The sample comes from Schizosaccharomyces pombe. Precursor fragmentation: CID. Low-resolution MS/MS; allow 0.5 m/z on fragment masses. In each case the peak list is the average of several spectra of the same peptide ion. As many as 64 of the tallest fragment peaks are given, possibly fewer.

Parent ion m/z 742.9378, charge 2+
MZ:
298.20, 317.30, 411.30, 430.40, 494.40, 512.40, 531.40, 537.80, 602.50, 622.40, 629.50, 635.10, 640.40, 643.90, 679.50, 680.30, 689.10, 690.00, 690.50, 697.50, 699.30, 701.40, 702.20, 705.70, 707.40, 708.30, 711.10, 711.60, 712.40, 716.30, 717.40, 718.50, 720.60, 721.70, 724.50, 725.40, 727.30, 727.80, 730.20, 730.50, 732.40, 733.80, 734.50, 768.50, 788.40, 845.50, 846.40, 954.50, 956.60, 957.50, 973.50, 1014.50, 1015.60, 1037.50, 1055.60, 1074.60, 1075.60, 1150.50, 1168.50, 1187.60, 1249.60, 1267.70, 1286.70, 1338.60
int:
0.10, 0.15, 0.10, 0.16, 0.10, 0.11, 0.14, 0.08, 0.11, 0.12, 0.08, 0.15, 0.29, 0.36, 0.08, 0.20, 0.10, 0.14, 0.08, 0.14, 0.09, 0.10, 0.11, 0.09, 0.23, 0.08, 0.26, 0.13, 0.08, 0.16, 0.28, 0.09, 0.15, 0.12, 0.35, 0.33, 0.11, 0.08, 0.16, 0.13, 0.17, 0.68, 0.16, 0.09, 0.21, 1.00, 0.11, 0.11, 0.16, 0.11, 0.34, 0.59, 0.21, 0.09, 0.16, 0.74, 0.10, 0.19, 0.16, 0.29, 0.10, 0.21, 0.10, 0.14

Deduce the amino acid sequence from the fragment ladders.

Precursor record: m/z 742.9378 | charge 2+ | neutral mass 1483.861 Da.

y series, C-terminal residue first, counted from water plus a proton (19.018):
y(n) 317.30: +298.28 = a gap (residues unknown)
y(n) 430.40: +113.10 = L/I
y(n) 531.40: +101.00 = T
y(n) 602.50: +71.10 = A
y(n) 717.40: +114.90 = D
y(n) 788.40: +71.00 = A
y(n) 845.50: +57.10 = G
y(n) 973.50: +128.00 = K/Q
y(n) 1074.60: +101.10 = T
y(n) 1187.60: +113.00 = L/I
y(n) 1286.70: +99.10 = V
MH+ - last y ion: 198.17 = a gap that fits P + T, or V + V (order open)

The b-ion series, read from the N-terminus, with a start of 1.007 (one proton):
b(n) 298.20: +297.19 = a gap (residues unknown)
b(n) 411.30: +113.10 = L/I
b(n) 512.40: +101.10 = T
b(n) 640.40: +128.00 = K/Q
b(n) 697.50: +57.10 = G
b(n) 768.50: +71.00 = A
b(n) 954.50: +186.00 = a gap that fits W, or A + D, or E + G, or S + V (order open)
b(n) 1055.60: +101.10 = T
b(n) 1168.50: +112.90 = L/I
b(n) 1267.70: +99.20 = V
b(n) 1338.60: +70.90 = A
From the last b ion to the whole peptide (MH+, less water): 128.26 = K/Q

These singly charged ions give only part of the sequence: [198.17]VLT(K/Q)GADATLVA(K/Q). I and L are not distinguished.

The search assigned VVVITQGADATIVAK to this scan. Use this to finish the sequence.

Gap 198.17 -> VV (198.137)
Whole peptide: calculated 1483.861 Da, measured 1483.861.

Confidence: 99%
Fragment annotation:
317.30	y3
430.40	y4
531.40	y5
602.50	y6
717.40	y7
788.40	y8
845.50	y9
973.50	y10
1074.60	y11
537.80	y11++
1187.60	y12
1286.70	y13
643.90	y13++
298.20	b3
411.30	b4
512.40	b5
640.40	b6
697.50	b7
768.50	b8
954.50	b10
1055.60	b11
1168.50	b12
1267.70	b13
1338.60	b14
494.40	b5-H2O
622.40	b6-H2O
679.50	b7-H2O
680.30	b7-NH3
1037.50	b11-H2O
733.80	precursor-H2O++
718.50	y7 13C
846.40	y9 13C
1075.60	y11 13C